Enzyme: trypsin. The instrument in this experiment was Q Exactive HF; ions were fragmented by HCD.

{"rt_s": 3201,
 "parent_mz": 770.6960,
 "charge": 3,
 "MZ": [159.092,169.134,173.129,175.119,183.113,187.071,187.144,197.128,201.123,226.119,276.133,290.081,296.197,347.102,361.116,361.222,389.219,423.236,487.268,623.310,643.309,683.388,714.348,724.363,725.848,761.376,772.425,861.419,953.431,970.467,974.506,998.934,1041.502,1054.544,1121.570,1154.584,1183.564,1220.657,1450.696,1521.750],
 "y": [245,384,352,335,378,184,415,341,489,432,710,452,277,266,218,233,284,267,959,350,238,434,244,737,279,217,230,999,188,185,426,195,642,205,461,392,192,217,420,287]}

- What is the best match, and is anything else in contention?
  VTIGEC[+57.0215]EAN[+0.9840]DVFLHTAETFR
Confidence in the match: probable, 95%
Not ruled out: none in contention

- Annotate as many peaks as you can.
  a2+ 173.13, y1+ 175.12, b2-H2O+ 183.11, int(GE) 187.07, b2+ 201.12, int(EC[+57.0215]) 290.08, b3-H2O+ 296.20, int(GEC[+57.0215]) 347.10, int(C[+57.0215]EA) 361.12, y3+ 423.24, y5+ 623.31, y6+ 724.36, y12++ 725.85, y13++ 761.38, y7+ 861.42, y8+ 974.51, y17++ 998.93, y9+ 1121.57, y10+ 1220.66, y12+ 1450.70, y13+ 1521.75

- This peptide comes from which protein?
  Aromatic amino acid aminotransferase (hisC, A0ABY6I8B5), residues 337 to 356.

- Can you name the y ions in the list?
  y1, y3, y5, y6, y7, y8, y9, y10, y12, y13 and y17.

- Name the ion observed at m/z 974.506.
  m/z 974.506 = y8+; the last 8 residues (LHTAETFR), charge 1+.

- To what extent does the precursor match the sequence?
  theoretical_mz=770.6951; error=+1.2 ppm.